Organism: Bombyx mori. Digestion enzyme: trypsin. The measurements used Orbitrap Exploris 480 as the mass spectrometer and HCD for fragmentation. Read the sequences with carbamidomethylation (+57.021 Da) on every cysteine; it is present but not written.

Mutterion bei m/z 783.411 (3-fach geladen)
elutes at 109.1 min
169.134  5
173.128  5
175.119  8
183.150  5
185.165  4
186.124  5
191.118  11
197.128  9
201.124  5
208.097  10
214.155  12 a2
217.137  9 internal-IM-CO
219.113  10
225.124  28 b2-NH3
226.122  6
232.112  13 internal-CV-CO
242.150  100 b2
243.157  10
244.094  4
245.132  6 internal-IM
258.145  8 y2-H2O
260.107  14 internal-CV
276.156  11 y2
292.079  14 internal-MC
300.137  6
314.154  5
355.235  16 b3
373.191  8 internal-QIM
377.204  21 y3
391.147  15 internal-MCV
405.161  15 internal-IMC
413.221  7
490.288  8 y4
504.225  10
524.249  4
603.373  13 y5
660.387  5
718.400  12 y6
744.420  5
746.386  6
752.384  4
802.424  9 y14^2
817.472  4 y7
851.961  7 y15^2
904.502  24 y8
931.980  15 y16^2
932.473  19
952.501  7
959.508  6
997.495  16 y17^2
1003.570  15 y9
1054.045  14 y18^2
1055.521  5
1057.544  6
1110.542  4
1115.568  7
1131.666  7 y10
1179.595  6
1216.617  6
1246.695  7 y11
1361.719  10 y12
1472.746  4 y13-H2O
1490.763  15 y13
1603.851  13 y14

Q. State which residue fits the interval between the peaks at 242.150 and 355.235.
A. Delta = 113.085; match: leucine or isoleucine (L/I) (residue mass 113.084).

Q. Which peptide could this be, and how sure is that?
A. {"LQIMCVIEDDKVSVDLLTEK": "firm"}

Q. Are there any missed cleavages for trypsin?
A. Uncut after K11; total 1.

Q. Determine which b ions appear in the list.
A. b2 and b3.

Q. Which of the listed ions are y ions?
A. y2, y3, y4, y5, y6, y7, y8, y9, y10, y11, y12, y13, y14, y15, y16, y17 and y18.

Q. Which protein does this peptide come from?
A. Elongation factor 1-beta' (P29522), residues 184 to 203.